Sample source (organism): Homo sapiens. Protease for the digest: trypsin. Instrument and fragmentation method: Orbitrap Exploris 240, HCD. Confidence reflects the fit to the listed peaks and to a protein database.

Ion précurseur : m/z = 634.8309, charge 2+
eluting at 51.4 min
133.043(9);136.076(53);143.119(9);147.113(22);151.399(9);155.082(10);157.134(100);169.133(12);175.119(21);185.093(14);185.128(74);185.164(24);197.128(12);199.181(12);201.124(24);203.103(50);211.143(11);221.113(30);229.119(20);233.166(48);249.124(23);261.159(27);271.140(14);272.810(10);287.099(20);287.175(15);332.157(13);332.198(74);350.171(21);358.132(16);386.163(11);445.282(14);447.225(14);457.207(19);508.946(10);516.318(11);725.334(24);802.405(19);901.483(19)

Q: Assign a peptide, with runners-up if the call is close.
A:
* AIFLADGNVFTT | high, 99%

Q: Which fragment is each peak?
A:
157.134  a2+
185.128  b2+
332.198  b3+
203.103  y2-H2O+
233.166  internal IF-CO
221.113  y2+
261.159  internal IF
249.124  internal FT
350.171  y3-H2O+
287.099  internal DGN
901.483  b9+
802.405  b8+
445.282  b4+
271.140  internal GNV
447.225  internal FLAD
516.318  b5+

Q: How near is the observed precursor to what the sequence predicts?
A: The mass error is +1.9 ppm, as the calculated m/z is 634.8297.